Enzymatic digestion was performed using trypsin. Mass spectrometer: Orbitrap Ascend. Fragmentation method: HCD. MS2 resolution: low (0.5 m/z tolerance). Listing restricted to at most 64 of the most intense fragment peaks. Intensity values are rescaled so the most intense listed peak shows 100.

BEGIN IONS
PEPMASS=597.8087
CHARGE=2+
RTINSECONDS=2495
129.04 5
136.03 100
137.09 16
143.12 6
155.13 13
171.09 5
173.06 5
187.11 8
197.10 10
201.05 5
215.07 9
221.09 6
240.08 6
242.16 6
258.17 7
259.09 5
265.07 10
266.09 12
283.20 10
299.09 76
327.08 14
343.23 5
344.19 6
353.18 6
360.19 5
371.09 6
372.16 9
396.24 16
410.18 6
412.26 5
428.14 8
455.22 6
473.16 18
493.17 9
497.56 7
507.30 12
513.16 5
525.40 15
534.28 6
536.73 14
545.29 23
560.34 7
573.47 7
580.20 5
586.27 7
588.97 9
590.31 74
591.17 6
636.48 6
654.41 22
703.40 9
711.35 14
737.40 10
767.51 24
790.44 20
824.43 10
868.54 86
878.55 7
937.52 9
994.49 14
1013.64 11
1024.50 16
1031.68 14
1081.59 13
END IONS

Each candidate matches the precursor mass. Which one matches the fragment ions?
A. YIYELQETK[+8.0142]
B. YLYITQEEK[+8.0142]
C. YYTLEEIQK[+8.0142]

C fits best. Match counts for b and y ions: 3 for A, 3 for B and 10 for C.

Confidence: high, 99%
Labelled peaks: 155.13 (y1), 283.20 (y2), 299.09 (a2), 327.08 (b2), 396.24 (y3), 410.18 (b3-H2O), 428.14 (b3), 507.30 (y4-H2O or y8-H2O^2+), 525.40 (y4), 588.97 (precursor-H2O^2+), 636.48 (y5-H2O), 654.41 (y5), 767.51 (y6), 868.54 (y7), 1013.64 (y8-H2O), 1031.68 (y8)